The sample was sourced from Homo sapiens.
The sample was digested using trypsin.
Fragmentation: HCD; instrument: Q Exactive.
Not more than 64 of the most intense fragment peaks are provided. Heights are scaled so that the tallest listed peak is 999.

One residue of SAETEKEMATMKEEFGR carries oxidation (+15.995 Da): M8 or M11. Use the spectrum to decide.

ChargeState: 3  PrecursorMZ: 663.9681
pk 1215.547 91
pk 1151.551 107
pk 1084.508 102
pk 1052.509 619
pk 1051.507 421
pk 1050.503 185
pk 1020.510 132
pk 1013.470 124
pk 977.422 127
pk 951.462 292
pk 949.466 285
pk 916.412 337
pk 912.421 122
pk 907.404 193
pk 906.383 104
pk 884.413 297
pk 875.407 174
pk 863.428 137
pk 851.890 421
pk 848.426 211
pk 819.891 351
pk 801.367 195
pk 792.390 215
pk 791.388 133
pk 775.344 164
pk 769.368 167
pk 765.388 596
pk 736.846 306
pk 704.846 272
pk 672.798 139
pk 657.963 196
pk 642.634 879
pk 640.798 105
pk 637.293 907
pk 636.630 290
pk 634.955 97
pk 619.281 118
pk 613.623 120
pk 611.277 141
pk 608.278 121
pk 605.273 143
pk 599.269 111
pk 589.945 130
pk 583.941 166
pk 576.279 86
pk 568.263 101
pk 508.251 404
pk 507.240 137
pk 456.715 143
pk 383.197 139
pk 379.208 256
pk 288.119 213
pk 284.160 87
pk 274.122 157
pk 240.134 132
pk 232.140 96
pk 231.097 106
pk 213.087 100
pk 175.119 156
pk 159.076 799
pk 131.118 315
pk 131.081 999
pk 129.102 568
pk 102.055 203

Modification at M11 explains y7 2+ at 456.715, y8 2+ at 507.240 and b9 at 977.422; modification at M8 does not. The modified site is M11, giving SAETEKEMATM[Oxidation]KEEFGR.

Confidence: 99%
Interpreted peaks: [(102.055, "imm. E"), (131.081, "a2"), (159.076, "b2"), (175.119, "y1"), (213.087, "int(ET-H2O)"), (231.097, "int(ET)"), (232.140, "y2"), (288.119, "b3"), (379.208, "y3"), (383.197, "y6 2+"), (456.715, "y7 2+"), (507.240, "y8 2+"), (508.251, "y4"), (568.263, "y14 3+"), (576.279, "y10-CH4SO 2+"), (599.269, "y10-H2O 2+"), (608.278, "y10 2+"), (611.277, "y15 3+"), (619.281, "y5-H2O"), (634.955, "y16 3+"), (637.293, "y5"), (640.798, "y11-CH4SO 2+"), (642.634, "prec-CH4SO 3+"), (657.963, "prec-H2O 3+"), (672.798, "y11 2+"), (704.846, "y12-CH4SO 2+"), (736.846, "y12 2+"), (765.388, "y6"), (769.368, "y13-CH4SO 2+"), (775.344, "b7"), (801.367, "y13 2+"), (819.891, "y14-CH4SO 2+"), (848.426, "y7-CH4SO"), (851.890, "y14 2+"), (884.413, "y15-CH4SO 2+"), (906.383, "b8"), (907.404, "y15-H2O 2+"), (912.421, "y7"), (916.412, "y15 2+"), (949.466, "y8-CH4SO"), (977.422, "b9"), (1013.470, "y8"), (1020.510, "y9-CH4SO"), (1084.508, "y9"), (1151.551, "y10-CH4SO"), (1215.547, "y10")]